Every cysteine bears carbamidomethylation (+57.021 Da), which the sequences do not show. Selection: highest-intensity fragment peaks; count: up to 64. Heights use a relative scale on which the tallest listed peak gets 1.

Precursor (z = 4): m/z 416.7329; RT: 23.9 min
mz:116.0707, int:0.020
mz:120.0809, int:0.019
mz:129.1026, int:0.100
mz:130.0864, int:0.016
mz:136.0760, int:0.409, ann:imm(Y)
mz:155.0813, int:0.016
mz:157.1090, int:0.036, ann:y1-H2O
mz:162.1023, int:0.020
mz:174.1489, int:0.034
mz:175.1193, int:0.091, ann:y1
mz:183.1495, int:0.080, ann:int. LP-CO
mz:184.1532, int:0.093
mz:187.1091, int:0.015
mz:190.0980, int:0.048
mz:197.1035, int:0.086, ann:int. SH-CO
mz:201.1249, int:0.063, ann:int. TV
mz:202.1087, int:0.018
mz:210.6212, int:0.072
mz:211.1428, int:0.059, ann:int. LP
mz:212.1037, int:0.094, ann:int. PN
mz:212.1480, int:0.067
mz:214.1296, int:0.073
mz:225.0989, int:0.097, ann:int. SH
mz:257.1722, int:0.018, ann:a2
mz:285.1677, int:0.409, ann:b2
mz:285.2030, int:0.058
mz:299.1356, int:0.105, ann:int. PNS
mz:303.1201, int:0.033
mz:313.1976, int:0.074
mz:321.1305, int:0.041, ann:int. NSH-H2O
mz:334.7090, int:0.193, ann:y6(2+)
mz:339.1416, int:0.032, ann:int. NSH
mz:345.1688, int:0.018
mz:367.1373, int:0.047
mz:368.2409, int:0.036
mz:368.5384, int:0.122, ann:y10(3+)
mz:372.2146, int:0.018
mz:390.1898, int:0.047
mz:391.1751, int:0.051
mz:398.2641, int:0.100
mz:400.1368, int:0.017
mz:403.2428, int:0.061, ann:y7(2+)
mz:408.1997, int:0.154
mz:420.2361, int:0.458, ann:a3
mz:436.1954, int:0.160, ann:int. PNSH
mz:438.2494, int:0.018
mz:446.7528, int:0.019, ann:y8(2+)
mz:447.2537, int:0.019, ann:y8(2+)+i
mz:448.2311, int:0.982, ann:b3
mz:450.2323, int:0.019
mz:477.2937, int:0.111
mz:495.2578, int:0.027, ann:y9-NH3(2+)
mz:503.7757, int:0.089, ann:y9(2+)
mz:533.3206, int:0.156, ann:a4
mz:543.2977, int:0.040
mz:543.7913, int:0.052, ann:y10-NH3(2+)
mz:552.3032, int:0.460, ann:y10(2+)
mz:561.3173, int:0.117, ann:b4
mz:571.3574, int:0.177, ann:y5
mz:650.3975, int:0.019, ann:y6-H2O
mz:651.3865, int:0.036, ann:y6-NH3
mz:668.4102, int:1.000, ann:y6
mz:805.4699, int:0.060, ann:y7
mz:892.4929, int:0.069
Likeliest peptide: RQYLPNSHPPTVVR (99%)
PTMs: none
Chemical formula: C74H118N24O20
Matched intensity: 79%
Bonds covered: 9 of 13
Source protein: Kappa-casein (CSN3, P07498)
Location: 96-109
Species: Homo sapiens
Order not fixed by the main ion series: R1-Q2, P10-V13

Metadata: This sample is of Homo sapiens origin. Recorded for this sample: material: breast milk. Fragmentation method: HCD.